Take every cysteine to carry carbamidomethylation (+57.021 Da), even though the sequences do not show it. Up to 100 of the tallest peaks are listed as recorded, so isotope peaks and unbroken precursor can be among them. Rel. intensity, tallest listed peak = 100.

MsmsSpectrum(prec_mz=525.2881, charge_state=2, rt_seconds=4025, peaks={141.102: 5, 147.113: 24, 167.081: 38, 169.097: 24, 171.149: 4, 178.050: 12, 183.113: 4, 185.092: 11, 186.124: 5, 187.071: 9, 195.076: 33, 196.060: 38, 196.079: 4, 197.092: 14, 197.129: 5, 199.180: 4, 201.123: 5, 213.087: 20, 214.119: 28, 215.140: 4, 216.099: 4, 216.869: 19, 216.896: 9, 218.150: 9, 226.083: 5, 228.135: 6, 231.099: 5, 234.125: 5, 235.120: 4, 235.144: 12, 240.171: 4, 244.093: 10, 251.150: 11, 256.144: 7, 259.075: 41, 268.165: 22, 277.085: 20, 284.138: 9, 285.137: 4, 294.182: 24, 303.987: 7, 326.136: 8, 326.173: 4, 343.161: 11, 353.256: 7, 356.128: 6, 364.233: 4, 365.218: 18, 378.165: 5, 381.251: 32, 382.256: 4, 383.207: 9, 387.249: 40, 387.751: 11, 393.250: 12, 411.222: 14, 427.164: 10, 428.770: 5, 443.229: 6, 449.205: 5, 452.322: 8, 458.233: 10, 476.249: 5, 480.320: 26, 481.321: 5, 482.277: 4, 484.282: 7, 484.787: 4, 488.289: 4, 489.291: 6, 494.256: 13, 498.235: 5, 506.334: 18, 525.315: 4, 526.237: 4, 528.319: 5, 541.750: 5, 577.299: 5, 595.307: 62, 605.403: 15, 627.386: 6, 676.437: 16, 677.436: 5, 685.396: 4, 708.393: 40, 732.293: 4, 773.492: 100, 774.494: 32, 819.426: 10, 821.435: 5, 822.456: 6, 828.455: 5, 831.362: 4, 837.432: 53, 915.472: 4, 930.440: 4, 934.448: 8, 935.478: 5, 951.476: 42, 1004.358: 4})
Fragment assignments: 147.11 = y1 +K, 294.18 = y2 +F, 393.25 = y3 +V, 506.33 = y4 +L, 605.40 = y5 +V, 676.44 = y6 +A, 773.49 = y7 +P, 387.25 = y7^2, 277.09 = b2 +EM(ox), 213.09 = b2-CH4SO, 259.08 = b2-H2O, 356.13 = b3-H2O, 427.16 = b4-H2O, 268.17 = int. PAV, 381.25 = int. PAVL, 480.32 = int. PAVLV, 627.39 = int. PAVLVF, 382.26 = int. PAVL+i, 387.75 = y7^2+i, 481.32 = int. PAVLV+i, 677.44 = y6+i, 774.49 = y7+i
Potential peptides:
* EM(ox)PAVLVFK: very high
Mods: oxidation on M2 | Share of listed intensity explained: 37% | Backbone bonds with an ion: 7 of 8 | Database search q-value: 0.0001 | From protein: Protein disulfide-isomerase TMX3 (TMX3, A0AAF6DLF6) | Precursor neutral mass: 1048.562 Da
Likely also present: VNEAFETLK, 2+, precursor 525.78. Ions: 214.12 = b2, 343.16 = b3, 708.39 = y6, 837.43 = y7, 951.48 = y8

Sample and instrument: Sample organism: Bos taurus. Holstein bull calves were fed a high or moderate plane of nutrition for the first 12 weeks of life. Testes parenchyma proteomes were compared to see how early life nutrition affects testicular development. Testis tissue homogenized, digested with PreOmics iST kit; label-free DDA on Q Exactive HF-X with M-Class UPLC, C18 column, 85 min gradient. Experimental condition: material: testes parenchyma. The protein sample was treated with trypsin for digestion. Fragmentation was carried out by HCD.